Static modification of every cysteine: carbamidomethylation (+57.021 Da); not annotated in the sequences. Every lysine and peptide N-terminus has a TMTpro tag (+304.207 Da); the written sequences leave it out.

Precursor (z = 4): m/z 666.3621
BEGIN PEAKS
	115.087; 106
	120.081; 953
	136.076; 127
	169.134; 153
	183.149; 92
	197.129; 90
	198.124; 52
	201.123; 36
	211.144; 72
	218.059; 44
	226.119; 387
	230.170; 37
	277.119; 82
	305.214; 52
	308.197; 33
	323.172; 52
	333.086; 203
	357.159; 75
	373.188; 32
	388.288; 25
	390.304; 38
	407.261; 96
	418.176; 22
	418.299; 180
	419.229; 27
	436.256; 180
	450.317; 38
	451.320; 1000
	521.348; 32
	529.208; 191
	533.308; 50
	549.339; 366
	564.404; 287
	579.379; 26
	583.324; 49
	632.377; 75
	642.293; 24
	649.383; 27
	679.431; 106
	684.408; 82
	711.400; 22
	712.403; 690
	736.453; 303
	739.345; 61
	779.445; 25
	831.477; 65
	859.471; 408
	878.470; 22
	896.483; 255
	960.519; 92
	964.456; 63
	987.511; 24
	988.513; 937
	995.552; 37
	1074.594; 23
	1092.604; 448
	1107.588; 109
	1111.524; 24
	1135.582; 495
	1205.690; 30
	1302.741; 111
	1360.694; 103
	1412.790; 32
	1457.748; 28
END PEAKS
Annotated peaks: {"y1 +K": 451.320, "y2 +I": 564.404, "y3 +D": 679.431, "y4 +G": 736.453, "y5 +C": 896.483, "y6 +V": 995.552, "y7 +P": 1092.604, "y8 +L": 1205.690, "y9 +P": 1302.741, "b1 +L": 418.299, "b2 +M": 549.339, "b3 +Y": 712.403, "b4 +F": 859.471, "b5 +E": 988.513, "b6 +F": 1135.582, "b8 +PQ": 1360.694, "b9 +P": 1457.748, "y5-H2O": 878.470, "y7-H2O": 1074.594, "y10-H2O": 1412.790, "a1": 390.304, "a2": 521.348, "a3": 684.408, "a4": 831.477, "a5": 960.519, "a6": 1107.588, "int PV-CO": 169.134, "int PL-CO": 183.149, "int PV": 197.129, "int PQ-CO": 198.124, "int PL": 211.144, "int CG": 218.059, "int PQ": 226.119, "int FE": 277.119, "int PLP": 308.197, "int PQP": 323.172, "int CGD": 333.086, "int PVC": 357.159, "int FPQ": 373.188, "int PQPL": 436.256, "int PVCGD": 529.208, "int PQPLP": 533.308, "int PQPLPV": 632.377, "int PVCGDI": 642.293, "imm(F)": 120.081, "imm(Y)": 136.076, "whole tag": 305.214}
Suggested sequence: LMYFEFPQPLPVCGDIK, 99%
Mods: only the fixed ones; Chemical formula: C113[13C]14H194N22[15N]4O31S2; Share of listed intensity explained: 93%; Bond coverage: 15 of 16; From protein: Phosphatidylinositol 3,4,5-trisphosphate 3-phosphatase and dual-specificity protein phosphatase PTEN (Pten, O54857); Protein positions: 238-254; Neutral mass: 2661.419 Da

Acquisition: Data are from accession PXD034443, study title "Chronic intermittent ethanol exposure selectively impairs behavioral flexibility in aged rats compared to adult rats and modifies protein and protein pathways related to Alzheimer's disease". Sample: Rattus norvegicus. Recorded for this sample: material: hippocampus; time: young adult (8 weeks old at start); tmt mix: ethanol gavage and water gavage rats; fraction: 16. Cleavage enzyme: trypsin. Acquisition was done on Q Exactive HF.